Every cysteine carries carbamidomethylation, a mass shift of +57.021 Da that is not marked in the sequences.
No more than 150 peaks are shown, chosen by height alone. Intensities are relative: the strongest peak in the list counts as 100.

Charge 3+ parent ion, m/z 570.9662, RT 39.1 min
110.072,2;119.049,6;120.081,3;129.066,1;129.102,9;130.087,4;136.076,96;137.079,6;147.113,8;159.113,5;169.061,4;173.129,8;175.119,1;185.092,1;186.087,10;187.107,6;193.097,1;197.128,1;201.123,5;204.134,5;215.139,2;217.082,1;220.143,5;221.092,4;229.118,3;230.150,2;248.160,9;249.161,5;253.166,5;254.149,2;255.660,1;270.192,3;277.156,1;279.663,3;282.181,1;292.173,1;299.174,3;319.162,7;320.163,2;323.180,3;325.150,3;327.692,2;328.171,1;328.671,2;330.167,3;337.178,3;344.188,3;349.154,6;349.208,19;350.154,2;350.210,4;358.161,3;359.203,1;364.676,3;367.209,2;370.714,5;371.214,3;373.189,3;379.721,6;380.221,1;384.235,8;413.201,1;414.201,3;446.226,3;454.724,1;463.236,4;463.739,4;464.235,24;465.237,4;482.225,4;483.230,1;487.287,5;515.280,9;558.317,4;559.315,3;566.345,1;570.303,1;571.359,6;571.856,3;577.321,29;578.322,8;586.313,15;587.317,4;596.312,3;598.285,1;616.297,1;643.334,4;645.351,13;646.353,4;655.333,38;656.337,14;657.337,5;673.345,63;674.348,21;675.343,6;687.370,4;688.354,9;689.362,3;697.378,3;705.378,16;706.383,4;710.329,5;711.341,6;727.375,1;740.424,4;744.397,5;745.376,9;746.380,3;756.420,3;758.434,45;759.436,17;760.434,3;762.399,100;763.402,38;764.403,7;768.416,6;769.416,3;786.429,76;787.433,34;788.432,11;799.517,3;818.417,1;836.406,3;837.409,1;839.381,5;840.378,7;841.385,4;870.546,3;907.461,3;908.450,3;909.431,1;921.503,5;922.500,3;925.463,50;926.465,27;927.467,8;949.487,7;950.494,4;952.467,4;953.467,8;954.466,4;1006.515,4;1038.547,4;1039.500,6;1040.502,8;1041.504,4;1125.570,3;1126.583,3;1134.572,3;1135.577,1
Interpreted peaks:
y1-18 129.10
y1-17 130.09
Y immonium 136.08
Y immonium M+1 137.08
y1 147.11
SL-28 internal 173.13
GQ internal 186.09
YG-28 internal 193.10
SL internal 201.12
DT internal 217.08
YG internal 221.09
LD internal 229.12
y2-18 230.15
y2 248.16
LY-28 internal 249.16
b2-17 253.17
b2 270.19
LY internal 277.16
GQL internal 299.17
b6-18^2+ 328.17
LDT internal 330.17
b6^2+ 337.18
y6-18^2+ 344.19
y3 349.21
y3 M+1 350.21
b3-17 367.21
y7-17^2+ 373.19
b3 384.24
GQLD internal 414.20
y4-18 446.23
y8-17^2+ 454.72
y8^2+ 463.24
y8^2+ M+1 463.74
y4 464.24
y4 M+1 465.24
b4 515.28
a5 558.32
a5 M+1 559.32
y5 577.32
y5 M+1 578.32
b5 586.31
b5 M+1 587.32
a6 645.35
a6 M+1 646.35
b6-18 655.33
b6-18 M+1 656.34
b6-18 M+2 657.34
b6 673.35
b6 M+1 674.35
y6-18 687.37
y6-17 688.35
y6-17 M+1 689.36
y6 705.38
y6 M+1 706.38
y7-17 745.38
y7-17 M+1 746.38
a7 758.43
a7 M+1 759.44
a7 M+2 760.43
y7 762.40
y7 M+1 763.40
y7 M+2 764.40
b7-18 768.42
b7-18 M+1 769.42
b7 786.43
b7 M+1 787.43
b7 M+2 788.43
a8 921.50
a8 M+1 922.50
y8 925.46
y8 M+1 926.47
y8 M+2 927.47
b8 949.49
b8 M+1 950.49
b9 1006.52
y9 1038.55
y10 1125.57
y10 M+1 1126.58
b10 1134.57
b10 M+1 1135.58
Putative IDs:
* LRNMASLYGQLDTTK - 99%
Monoisotopic mass: 1709.8771 Da; Precursor mass error: -0.2 ppm; Share of listed intensity explained: 81%; Backbone bonds with an ion: 13 of 14; Protein match: Netrin-G1 (NTNG1, Q9Y2I2); Location: 237-251; Species: Homo sapiens

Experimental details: Sample species: Homo sapiens. Proteins were digested with trypsin. How were the ions fragmented? By HCD.